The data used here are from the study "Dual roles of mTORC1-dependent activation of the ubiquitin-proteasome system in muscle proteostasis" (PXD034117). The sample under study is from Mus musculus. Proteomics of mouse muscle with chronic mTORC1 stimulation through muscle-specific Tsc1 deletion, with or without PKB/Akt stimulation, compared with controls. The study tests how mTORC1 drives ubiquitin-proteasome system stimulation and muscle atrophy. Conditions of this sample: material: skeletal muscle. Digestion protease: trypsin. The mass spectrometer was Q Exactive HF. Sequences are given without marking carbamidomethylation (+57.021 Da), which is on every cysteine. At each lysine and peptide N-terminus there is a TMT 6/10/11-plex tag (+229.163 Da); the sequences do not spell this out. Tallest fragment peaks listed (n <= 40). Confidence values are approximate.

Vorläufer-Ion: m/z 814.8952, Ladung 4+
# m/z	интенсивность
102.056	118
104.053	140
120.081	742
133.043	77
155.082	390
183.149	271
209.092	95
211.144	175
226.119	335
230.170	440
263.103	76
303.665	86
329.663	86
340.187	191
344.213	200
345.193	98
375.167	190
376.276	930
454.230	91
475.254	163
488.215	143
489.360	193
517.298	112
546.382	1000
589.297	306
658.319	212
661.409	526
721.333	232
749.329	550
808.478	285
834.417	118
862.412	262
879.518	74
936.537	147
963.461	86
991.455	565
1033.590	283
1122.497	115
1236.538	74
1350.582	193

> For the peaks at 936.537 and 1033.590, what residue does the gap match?
The residue mass of proline (P) is 97.053, which matches the gap of 97.053.

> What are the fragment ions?
376.276  y1 +K
489.360  y2 +L
546.382  y3 +G
661.409  y4 +D
808.478  y5 +F
879.518  y6 +A
936.537  y7 +G
1033.590  y8 +P
517.298  y8++
344.213  b1 +N
475.254  b2 +M
589.297  b3 +N
749.329  b4 +C
862.412  b5 +I
991.455  b6 +E
1122.497  b7 +M
1236.538  b9 +GG
1350.582  b10 +N
721.333  a4
834.417  a5
963.461  a6
155.082  internal PG
183.149  internal PL-CO
211.144  internal PL
226.119  internal PGA
263.103  internal FD
340.187  internal PLE
454.230  internal NPLE
488.215  internal PGAFD
102.056  imm E
104.053  imm M
120.081  imm F
133.043  imm C(cam)
230.170  whole tag

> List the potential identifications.
NMNCIEMGGNPLENSGFEPGAFDGLK (high, 99%)

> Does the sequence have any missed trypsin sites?
There are none.

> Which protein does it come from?
Biglycan (Bgn, P28653), residues 185 to 210.